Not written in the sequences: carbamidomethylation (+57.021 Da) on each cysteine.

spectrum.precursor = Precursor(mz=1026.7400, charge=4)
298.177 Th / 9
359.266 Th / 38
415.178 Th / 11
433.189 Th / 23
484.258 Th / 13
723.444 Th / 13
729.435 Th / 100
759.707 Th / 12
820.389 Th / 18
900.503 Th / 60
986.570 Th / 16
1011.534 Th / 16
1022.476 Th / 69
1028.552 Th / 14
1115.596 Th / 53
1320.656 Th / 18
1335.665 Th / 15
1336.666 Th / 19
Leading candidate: GPVYVACQFPISLLQACSGMNDPDFGYSQGNPCILVK at M+1
How sure: about even
Peaks accounted for: int(PIS) (298.18) | y3 (359.27) | int(PCIL) (484.26) | y6 (729.44) | y8 (900.50) | y9-NH3 (1011.53) | b9 (1022.48) | y9 (1028.55) | y10 (1115.60) | y12 (1335.67) | y12 isotope (1336.67)

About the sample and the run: This one is from Homo sapiens. Recorded for this sample: material: colon mucosa biopsy (sigmoid); clinical group: healthy control; method: nanoLC C18, Q Exactive Plus, positive DDA, label-free. The peptides result from digestion with trypsin. Dissociation method: HCD.